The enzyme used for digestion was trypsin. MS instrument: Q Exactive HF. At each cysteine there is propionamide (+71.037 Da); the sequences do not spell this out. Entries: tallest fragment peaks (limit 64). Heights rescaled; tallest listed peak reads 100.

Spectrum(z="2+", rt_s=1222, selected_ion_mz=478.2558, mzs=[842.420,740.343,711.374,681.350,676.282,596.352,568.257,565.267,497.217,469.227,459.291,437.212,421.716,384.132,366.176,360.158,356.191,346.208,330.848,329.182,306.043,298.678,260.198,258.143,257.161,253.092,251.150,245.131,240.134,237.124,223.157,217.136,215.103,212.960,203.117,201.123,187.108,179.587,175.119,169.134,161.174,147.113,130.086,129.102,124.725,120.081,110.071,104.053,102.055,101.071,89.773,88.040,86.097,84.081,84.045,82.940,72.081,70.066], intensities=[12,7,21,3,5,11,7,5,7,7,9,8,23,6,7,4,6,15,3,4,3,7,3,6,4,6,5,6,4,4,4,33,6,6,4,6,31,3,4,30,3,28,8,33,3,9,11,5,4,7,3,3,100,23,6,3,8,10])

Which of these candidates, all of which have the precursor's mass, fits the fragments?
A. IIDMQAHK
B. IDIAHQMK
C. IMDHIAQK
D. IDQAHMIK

(C)

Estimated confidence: 0.99
Identified fragments: 84.045 (Q-17 immonium) | 84.081 (K-17 immonium) | 86.097 (L/I immonium) | 88.040 (D immonium) | 101.071 (Q immonium) | 104.053 (M immonium) | 110.071 (H immonium) | 129.102 (y1-18) | 130.086 (y1-17) | 147.113 (y1) | 217.136 (a2) | 245.131 (b2) | 251.150 (internal HI) | 253.092 (internal DH) | 257.161 (y2-18) | 258.143 (y2-17) | 298.678 (y5^2) | 329.182 (y3-17) | 346.208 (y3) | 356.191 (y6^2) | 360.158 (b3) | 366.176 (internal DHI) | 384.132 (internal MDH) | 421.716 (y7^2) | 437.212 (internal DHIA) | 459.291 (y4) | 497.217 (b4) | 596.352 (y5) | 681.350 (b6) | 711.374 (y6) | 842.420 (y7)